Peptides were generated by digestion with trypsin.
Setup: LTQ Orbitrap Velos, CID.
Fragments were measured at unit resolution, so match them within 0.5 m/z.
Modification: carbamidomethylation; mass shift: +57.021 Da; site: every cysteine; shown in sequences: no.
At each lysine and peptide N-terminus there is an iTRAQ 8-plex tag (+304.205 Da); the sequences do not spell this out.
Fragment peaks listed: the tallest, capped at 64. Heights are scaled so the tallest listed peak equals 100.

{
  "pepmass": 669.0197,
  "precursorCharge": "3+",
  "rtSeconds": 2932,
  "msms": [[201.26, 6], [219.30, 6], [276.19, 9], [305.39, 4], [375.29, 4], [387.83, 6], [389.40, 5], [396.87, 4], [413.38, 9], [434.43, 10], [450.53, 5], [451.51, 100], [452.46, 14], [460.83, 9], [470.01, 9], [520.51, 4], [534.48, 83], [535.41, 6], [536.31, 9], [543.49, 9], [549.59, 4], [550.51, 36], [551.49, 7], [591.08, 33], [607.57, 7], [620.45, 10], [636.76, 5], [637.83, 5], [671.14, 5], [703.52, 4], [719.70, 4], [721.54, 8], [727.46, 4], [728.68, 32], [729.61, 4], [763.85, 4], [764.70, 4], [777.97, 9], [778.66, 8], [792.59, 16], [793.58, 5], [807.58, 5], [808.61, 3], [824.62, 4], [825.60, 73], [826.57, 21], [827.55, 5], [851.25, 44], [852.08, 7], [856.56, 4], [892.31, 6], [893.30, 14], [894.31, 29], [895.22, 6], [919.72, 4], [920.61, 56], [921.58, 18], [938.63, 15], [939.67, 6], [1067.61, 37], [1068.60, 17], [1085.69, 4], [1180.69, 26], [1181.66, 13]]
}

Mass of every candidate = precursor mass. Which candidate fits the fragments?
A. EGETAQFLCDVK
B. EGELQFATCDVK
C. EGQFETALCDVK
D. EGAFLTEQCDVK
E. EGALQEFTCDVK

Answer: A
The counts of b and y ions that match are 17 for A, 9 for B, 12 for C, 7 for D and 7 for E.

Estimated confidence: 0.99
Peak labels: 413.38 y4(2+) | 434.43 b1 or y1-NH3 | 451.51 y1 | 452.46 y1 isotope | 460.83 b6(2+) | 470.01 y5(2+) | 534.48 b7(2+) | 543.49 y6(2+) | 550.51 y2 | 551.49 y2 isotope | 591.08 b8(2+) | 607.57 y7(2+) | 620.45 b3 | 671.14 b9(2+) | 703.52 b4-H2O | 721.54 b4 | 728.68 b10(2+) | 792.59 b5 | 793.58 b5 isotope | 807.58 y4-H2O | 825.60 y4 | 826.57 y4 isotope | 920.61 b6 | 938.63 y5 | 939.67 y5 isotope | 1067.61 b7 | 1068.60 b7 isotope | 1085.69 y6 | 1180.69 b8 | 1181.66 b8 isotope